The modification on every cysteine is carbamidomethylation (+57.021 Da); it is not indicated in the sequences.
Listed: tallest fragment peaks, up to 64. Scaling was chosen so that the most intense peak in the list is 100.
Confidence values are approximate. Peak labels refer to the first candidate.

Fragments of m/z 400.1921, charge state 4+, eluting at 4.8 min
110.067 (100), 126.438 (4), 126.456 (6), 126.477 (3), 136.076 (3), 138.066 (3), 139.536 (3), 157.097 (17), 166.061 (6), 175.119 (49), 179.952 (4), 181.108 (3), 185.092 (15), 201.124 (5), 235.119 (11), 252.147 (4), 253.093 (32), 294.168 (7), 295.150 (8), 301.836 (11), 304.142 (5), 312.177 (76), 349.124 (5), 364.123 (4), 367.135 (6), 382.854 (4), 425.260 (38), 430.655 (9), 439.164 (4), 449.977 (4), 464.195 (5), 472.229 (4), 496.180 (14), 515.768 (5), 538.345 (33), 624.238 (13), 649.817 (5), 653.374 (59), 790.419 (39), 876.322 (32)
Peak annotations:
175.119	y1+
312.177	y2+
425.260	y3+
538.345	y4+
653.374	y5+
790.419	y6+
185.092	b2+
294.168	y2-H2O+
295.150	y2-NH3+
304.142	b3-H2O+
464.195	b8-H2O++
157.097	a2+
235.119	int(PH)
253.093	int(HD)
367.135	int(HDN)
496.180	int(HDNE)
Best hit: SPHDNEQHDLLHR
Est. probability: 99%
Elemental formula: C66H100N24O23; Theoretical neutral mass: 1596.7393 Da; Matched intensity: 63%; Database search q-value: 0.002; Species: Sordaria macrospora; Specificity: one end was not made by the enzyme

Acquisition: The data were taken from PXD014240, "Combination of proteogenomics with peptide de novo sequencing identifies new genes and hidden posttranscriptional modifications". This sample is of Sordaria macrospora origin. Conditions of this sample: strain: R19027 (wild type); genotype: wild type; genome: PRJNA391581; material: mycelium; time: 7 days; medium: BMM liquid medium; method: trypsin digestion, pH 8. Proteins were proteolysed with trypsin.